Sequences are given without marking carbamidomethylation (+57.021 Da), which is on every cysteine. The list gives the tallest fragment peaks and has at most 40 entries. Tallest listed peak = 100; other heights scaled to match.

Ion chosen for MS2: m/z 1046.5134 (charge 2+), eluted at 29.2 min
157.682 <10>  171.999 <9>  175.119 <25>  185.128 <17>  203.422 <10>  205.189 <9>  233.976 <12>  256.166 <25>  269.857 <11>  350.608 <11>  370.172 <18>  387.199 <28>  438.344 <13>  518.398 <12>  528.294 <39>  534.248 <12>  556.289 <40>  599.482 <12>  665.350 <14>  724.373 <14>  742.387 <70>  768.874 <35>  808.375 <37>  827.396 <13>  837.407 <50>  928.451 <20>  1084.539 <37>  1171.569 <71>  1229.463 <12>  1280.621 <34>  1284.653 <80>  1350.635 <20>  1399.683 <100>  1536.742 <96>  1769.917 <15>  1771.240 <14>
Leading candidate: IAAFH[Oxidation]HDLSGVADQLNPDR (0.65)
Observed mass: 2091.012 Da
Explained peaks:
175.119  y1
185.128  b2
256.166  b3
370.172  y3-17
387.199  y3
528.294  a5
556.289  b5
724.373  y6-18
742.387  y6
768.874  y14^2+
808.375  b7
928.451  y8
1084.539  y10
1171.569  y11
1284.653  y12
1350.635  b13
1399.683  y13
1536.742  y14

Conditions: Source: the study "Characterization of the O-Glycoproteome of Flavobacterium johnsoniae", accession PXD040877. The sample analysed here came from Flavobacterium johnsoniae UW101. Experimental condition: strain: UW101; extract: SDS-PAGE gel bands, trypsin digest. The proteins underwent trypsin digestion. Instrument used: Orbitrap Fusion Lumos.